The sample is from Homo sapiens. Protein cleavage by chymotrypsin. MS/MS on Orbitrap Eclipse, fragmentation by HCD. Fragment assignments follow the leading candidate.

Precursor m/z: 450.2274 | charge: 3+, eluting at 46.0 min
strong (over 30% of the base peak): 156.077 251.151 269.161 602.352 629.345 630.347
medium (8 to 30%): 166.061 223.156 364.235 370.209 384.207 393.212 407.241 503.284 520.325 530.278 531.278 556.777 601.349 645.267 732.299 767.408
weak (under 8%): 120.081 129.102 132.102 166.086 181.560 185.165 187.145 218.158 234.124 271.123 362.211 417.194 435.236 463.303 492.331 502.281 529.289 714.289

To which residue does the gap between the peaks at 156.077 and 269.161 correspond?
Gap: 113.084 | Match: leucine or isoleucine (L/I) | Residue mass: 113.084

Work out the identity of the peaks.
156.077  y1
269.161  y2
370.209  y3
645.267  y5
732.299  y6
251.151  b2
364.235  b3
463.303  b4
520.325  b5
714.289  y6-H2O
223.156  a2
492.331  a5
407.241  internal-HLVG

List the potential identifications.
IHLVGPSDC[Carbamidomethyl]TLH (99%)